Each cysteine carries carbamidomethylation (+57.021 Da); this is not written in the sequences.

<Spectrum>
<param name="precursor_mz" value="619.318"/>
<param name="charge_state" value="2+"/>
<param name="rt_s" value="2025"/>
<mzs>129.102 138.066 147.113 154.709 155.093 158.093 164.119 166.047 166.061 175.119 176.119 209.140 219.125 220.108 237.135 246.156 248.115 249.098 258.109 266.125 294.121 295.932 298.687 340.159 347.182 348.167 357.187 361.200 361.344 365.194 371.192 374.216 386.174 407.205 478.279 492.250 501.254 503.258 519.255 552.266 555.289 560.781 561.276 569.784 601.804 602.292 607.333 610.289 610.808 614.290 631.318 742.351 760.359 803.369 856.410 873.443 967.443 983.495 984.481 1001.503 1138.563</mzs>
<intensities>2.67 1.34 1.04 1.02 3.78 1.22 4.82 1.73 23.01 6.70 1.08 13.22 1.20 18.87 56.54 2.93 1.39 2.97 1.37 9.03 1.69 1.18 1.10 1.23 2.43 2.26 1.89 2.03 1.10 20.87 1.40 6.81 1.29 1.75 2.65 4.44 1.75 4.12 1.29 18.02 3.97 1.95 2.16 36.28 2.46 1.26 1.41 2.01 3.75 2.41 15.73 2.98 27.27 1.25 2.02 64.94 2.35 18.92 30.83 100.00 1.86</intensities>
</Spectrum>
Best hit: VHQLEQEQAR
Probability correct: 99%
Chemical formula: C51H84N18O18
Explained intensity: 81%
Backbone bonds with an ion: 9 of 9
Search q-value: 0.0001
Protein match: BSD domain-containing protein 1 (BSDC1, Q9NW68)
Protein's organism: Homo sapiens
Observed mass: 1236.621 Da
Order not shown by the fragments: none
Marked peaks:
y(1)-NH3	158.093
y(1)	175.119
a(2)	209.140
b(2)-H2O	219.125
b(2)	237.135
y(2)	246.156
internal EQ	258.109
internal HQ	266.125
b(3)-H2O	347.182
b(3)-NH3	348.167
y(3)-NH3	357.187
b(3)	365.194
internal QLE	371.192
y(3)	374.216
b(4)	478.279
y(8)-H2O++	492.250
y(8)++	501.254
y(4)	503.258
y(9)-H2O++	560.781
y(9)-NH3++	561.276
y(9)++	569.784
prec-NH3++	610.808
y(5)-NH3	614.290
y(5)	631.318
y(6)-H2O	742.351
y(6)	760.359
y(7)-NH3	856.410
y(7)	873.443
y(8)-H2O	983.495
y(8)-NH3	984.481
y(8)	1001.503
y(9)	1138.563

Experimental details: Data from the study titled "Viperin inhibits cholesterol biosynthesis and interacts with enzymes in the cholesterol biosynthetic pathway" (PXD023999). The origin of the sample is Homo sapiens. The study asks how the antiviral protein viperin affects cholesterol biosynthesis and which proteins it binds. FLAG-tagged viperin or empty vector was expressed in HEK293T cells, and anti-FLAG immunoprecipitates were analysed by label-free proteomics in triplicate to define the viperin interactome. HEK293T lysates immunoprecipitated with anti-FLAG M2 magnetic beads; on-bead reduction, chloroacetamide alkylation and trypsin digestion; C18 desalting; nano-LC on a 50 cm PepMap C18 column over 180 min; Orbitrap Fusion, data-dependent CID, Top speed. Conditions of this sample: strain: HEK293T; material: cells; genotype: 3x-FLAG-viperin overexpression; treatment: anti-FLAG pull-down; extract: anti-FLAG immunoprecipitation. Proteins were proteolysed with trypsin. The measurements used Orbitrap Fusion as the mass spectrometer and HCD for fragmentation.